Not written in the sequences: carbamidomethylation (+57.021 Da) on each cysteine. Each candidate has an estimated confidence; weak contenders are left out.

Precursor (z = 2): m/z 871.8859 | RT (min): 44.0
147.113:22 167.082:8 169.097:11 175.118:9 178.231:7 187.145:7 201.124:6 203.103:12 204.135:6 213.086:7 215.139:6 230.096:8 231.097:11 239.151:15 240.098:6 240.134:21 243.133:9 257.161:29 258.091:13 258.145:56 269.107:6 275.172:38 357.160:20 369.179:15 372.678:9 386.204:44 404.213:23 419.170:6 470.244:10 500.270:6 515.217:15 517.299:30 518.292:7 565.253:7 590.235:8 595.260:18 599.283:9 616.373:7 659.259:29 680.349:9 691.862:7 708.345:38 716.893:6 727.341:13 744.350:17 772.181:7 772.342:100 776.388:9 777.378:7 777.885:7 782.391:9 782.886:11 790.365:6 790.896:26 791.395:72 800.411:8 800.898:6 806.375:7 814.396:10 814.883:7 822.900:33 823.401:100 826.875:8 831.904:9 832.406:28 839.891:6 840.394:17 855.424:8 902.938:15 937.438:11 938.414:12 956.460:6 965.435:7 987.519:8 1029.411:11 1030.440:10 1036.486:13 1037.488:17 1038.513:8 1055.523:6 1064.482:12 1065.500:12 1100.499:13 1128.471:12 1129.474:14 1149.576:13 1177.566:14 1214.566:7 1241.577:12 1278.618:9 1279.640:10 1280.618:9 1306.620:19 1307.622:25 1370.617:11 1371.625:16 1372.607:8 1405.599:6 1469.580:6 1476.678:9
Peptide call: M[Oxidation]DRGNS[Phospho]LPCVLEQK
Probability correct: 0.99
Mods: oxidation on M1 and phosphorylation on S6; Formula: C67H116N21O27PS2; Monoisotopic mass: 1741.7529 Da; Precursor mass error: +2.5 ppm; Intensity explained: 36%; Bonds covered: 7 of 13; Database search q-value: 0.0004; Protein match: Dematin (Dmtn, Q9WV69); Protein positions: 328-341; Protein's organism: Mus musculus; Residues the ladder does not order: M1-R3, G4-N5, S6-P8, C9-V10
Assigned peaks: 147.11 (y1), 257.16 (y2-18), 258.15 (y2-17), 275.17 (y2), 357.16 (PCV internal), 386.20 (y3-18), 404.21 (y3), 419.17 (b3), 470.24 (LPCV internal), 500.27 (y4-17), 515.22 (b9-98^2+), 517.30 (y4), 590.24 (b5), 599.28 (PCVLE internal), 659.26 (b6-98), 691.86 (y12-98^2+), 727.34 (PCVLEQ internal), 772.34 (b7-98), 776.39 (y6), 822.90 (precursor-98^2+), 1241.58 (b11-98), 1370.62 (b12-98), 1371.63 (b12-98 M+1)

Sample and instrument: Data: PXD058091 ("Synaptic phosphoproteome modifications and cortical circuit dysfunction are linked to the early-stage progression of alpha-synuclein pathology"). The sample originates from Mus musculus. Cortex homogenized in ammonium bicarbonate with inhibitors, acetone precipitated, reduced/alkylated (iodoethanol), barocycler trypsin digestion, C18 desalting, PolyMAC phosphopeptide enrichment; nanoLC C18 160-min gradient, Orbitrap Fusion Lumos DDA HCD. Recorded for this sample: strain: C57; material: sensorimotor cortex homogenate; treatment: monomeric alpha-synuclein (control); time: 3 months post-injection; extract: phosphopeptide enrichment (PolyMAC). Peptides were generated by digestion with trypsin. MS instrument: Orbitrap Fusion Lumos | fragmentation: HCD.